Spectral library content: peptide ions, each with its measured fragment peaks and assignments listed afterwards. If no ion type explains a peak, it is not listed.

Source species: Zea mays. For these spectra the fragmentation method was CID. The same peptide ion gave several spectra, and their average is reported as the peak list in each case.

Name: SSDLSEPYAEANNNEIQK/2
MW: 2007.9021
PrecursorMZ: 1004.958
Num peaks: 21
290.093 21 b3
403.175 26 b4
472.196 20 b5-H2O
490.206 27 b5
591.253 20 a6
601.237 94 b6-H2O
619.247 100 b6
631.330 13 y5
695.823 43 y12²⁺
716.299 10 b7
745.375 15 y6
859.414 27 y7
879.360 21 b8
930.453 36 y8
950.398 24 b9
995.939 18 precursor-H2O²⁺
996.435 41 precursor-NH3²⁺
1059.494 30 y9
1079.436 16 b10
1130.529 22 y10
1390.645 50 y12
Assignment confidence: 0.99

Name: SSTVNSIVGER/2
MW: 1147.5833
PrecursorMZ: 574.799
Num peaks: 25
258.103 9 b3-H2O
276.115 3 b3
344.151 2 y3-NH3
357.171 7 b4-H2O
361.177 13 y3
375.182 3 b4
443.219 4 y4-NH3
460.244 23 y4
471.214 2 b5-H2O
472.199 2 b5-NH3
478.754 5 y9-H2O²⁺
479.250 3 y9-NH3²⁺
489.224 2 b5
558.240 3 b6-H2O
565.781 4 precursor-H2O²⁺
642.342 2 y6-H2O
660.357 39 y6
671.326 3 b7-H2O
756.389 5 y7-H2O
757.375 13 y7-NH3
774.399 100 y7
856.441 5 y8-NH3
873.465 30 y8
957.493 3 y9-NH3
974.512 16 y9
Assignment confidence: 0.99